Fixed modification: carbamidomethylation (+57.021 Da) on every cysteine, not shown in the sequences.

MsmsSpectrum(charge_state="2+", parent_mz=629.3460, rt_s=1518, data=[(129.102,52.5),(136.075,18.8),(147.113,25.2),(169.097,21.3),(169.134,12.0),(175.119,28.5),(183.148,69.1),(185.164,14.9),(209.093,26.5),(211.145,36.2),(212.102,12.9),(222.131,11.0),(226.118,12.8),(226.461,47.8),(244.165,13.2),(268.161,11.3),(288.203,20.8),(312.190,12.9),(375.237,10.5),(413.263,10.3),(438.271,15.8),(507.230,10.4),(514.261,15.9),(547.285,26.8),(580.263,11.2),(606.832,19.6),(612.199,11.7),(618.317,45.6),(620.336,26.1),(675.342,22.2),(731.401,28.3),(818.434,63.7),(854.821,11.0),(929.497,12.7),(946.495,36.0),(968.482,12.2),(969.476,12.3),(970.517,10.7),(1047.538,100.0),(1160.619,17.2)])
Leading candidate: PLTQSLAGDTVR
Probability: 0.99
Monoisotopic mass: 1256.6725 Da | Mass error: +4.0 ppm | Intensity explained: 51% | Bonds covered: 9 of 11 | Measured neutral mass: 1256.677 Da | Order not shown by the fragments: G8-D9, T10-V11
Annotation:
mz,ion
175.119,y1
183.148,a2
211.145,b2
312.190,b3
375.237,y3
547.285,y5
618.317,y6
620.336,prec-H2O²⁺
731.401,y7
818.434,y8
946.495,y9
1047.538,y10
1160.619,y11

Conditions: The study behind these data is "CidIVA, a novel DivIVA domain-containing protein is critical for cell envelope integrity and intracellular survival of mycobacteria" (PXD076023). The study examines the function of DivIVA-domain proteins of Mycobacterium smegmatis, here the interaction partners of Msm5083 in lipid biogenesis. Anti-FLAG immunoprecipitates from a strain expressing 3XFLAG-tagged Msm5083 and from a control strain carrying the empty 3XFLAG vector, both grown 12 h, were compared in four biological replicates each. Sample details: organism: Mycobacterium smegmatis; material: cell lysate immunoprecipitate; treatment: anti-FLAG pull-down; time: 12 h growth. The peptides come from proteins digested with trypsin. Mass spectrometer orbitrap, fragmentation HCD.